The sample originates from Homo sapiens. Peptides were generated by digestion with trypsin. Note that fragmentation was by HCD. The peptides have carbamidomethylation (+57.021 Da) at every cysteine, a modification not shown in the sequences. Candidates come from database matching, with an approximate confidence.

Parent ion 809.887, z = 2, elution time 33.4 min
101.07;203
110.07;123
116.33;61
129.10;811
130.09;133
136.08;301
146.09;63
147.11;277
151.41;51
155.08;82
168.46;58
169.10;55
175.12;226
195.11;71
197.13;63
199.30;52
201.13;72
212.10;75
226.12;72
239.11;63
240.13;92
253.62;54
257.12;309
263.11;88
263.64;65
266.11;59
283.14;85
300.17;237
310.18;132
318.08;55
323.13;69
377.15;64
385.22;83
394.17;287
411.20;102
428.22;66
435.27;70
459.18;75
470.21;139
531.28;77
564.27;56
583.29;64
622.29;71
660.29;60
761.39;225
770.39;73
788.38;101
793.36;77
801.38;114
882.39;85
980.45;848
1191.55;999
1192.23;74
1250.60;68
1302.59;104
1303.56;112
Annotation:
101.07,imm. Q
129.10,y1-H2O
130.09,y1-NH3
136.08,imm. Y
147.11,y1
155.08,internal PG
212.10,internal PN
226.12,internal QP
257.12,internal QQ
283.14,b2-NH3
300.17,b2
310.18,y2
411.20,b3-NH3
428.22,b3
470.21,y3
583.29,y4
622.29,b5-NH3
980.45,y8
1191.55,y10
1302.59,y11-NH3
Plausible peptides:
#1 (carb)-KQQPNPGNELCYK [99%]
Modified residues: carbamylation on the N-terminus | Elemental formula: C68H107N21O23S | Calculated mass: 1617.7569 Da | Cleavages seen: 7 of 12 | Protein match: Tubulin--tyrosine ligase-like protein 12 (TTLL12, Q14166) | Taxon: Homo sapiens | Neutral mass: 1617.759 Da | Order not fixed by the main ion series: K1-Q2, P4-N5, P6-E9